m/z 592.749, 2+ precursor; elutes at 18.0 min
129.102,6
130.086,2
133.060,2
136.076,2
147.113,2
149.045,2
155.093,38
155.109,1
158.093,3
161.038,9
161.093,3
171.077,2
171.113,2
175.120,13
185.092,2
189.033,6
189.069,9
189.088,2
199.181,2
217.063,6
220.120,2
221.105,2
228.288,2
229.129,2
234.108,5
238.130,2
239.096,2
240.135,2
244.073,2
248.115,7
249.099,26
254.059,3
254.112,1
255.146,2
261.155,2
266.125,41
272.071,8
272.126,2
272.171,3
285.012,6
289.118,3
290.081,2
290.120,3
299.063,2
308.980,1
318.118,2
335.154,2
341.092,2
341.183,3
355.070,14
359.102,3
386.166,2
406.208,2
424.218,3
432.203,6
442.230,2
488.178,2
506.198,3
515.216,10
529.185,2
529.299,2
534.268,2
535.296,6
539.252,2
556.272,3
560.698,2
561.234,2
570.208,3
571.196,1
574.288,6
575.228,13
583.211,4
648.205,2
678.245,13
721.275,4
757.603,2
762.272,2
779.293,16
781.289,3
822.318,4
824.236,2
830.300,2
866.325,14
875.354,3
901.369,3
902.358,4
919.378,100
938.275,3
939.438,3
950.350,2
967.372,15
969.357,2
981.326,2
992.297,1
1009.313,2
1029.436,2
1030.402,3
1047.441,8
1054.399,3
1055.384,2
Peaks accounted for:
175.120 → y1 +R
272.171 → y2 +P
432.203 → y3 +C[Carbamidomethyl]
561.234 → y4 +E
721.275 → y5 +C[Carbamidomethyl]
822.318 → y6 +T
919.378 → y7 +P
1047.441 → y8 +Q
266.125 → b2 +HQ
158.093 → y1-NH3
255.146 → y2-NH3
272.126 → y4-H2O++
901.369 → y7-H2O
902.358 → y7-NH3
1029.436 → y8-H2O
1030.402 → y8-NH3
515.216 → y8-H2O++
248.115 → b2-H2O
249.099 → b2-NH3
238.130 → a2
272.071 → internal-C[Carbamidomethyl]E-H2O
290.081 → internal-C[Carbamidomethyl]E
488.178 → internal-PTC[Carbamidomethyl]E
Top hit: HQPTC[Carbamidomethyl]EC[Carbamidomethyl]PR
ID confidence: secure
Alternative assignments: none in contention
Molecular formula: C46H73N17O16S2
Monoisotopic mass: 1183.4863 Da
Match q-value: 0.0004
Taxon: Bombyx mori

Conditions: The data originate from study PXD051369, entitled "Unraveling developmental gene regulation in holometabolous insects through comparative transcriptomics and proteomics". Material from Bombyx mori was analysed. Conditions of this sample: material: whole animal; time: pupa, day 3 post-pupation; stage: pupa. Proteolysis: trypsin. The peptide ions were fragmented by HCD; the mass spectrometer was Orbitrap Exploris 480.